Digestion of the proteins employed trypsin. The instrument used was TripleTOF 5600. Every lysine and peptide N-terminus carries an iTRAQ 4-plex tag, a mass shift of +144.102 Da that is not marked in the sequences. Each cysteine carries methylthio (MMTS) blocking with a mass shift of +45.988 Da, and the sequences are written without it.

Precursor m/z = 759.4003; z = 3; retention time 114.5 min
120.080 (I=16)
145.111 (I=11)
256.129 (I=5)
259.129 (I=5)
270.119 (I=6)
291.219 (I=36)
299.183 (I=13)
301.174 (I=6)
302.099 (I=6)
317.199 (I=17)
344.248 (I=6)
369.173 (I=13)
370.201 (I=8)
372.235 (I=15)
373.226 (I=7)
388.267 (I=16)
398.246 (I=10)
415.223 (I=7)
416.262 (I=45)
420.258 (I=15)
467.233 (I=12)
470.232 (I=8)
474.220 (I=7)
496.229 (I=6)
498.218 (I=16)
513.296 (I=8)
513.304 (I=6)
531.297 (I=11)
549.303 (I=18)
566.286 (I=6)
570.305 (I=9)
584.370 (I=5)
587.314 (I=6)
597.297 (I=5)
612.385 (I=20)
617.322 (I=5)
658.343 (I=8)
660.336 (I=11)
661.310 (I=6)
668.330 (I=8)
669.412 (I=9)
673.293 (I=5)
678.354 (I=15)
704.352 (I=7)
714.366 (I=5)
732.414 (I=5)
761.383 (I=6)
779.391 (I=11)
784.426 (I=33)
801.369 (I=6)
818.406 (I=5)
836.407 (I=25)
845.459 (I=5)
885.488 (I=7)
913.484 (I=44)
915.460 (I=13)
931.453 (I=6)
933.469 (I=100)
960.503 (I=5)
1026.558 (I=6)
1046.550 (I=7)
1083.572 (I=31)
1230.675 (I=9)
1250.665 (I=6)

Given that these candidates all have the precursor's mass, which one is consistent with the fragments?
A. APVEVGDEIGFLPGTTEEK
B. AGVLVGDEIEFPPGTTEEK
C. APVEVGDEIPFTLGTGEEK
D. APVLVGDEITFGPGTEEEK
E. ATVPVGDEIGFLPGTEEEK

The answer is ATVPVGDEIGFLPGTEEEK, option E.

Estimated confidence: 99%
Fragment assignments: 933.469 = y7 | 416.262 = b3 | 913.484 = b8 | 291.219 = y1 | 784.426 = b7 | 1083.572 = b10 | 836.407 = y6 | 612.385 = b5 | 549.303 = y3 | 317.199 = b2 | 120.080 = Imm-F | 388.267 = a3 | 498.218 = PVGDE internal | 420.258 = y2 | 678.354 = y4 | 915.460 = y7-H2O | 299.183 = b2-H2O | 467.233 = y7++ | 531.297 = y3-H2O | 660.336 = y4-H2O | 779.391 = y5 | 145.111 = cleaved tag | 398.246 = b3-H2O | 669.412 = b6 | 1046.550 = y8 | 661.310 = y4-NH3 | 302.099 = GDE internal | 1026.558 = b9 | 761.383 = y5-H2O | 818.406 = y6-H2O | 256.129 = PGT internal | 617.322 = y10-NH3++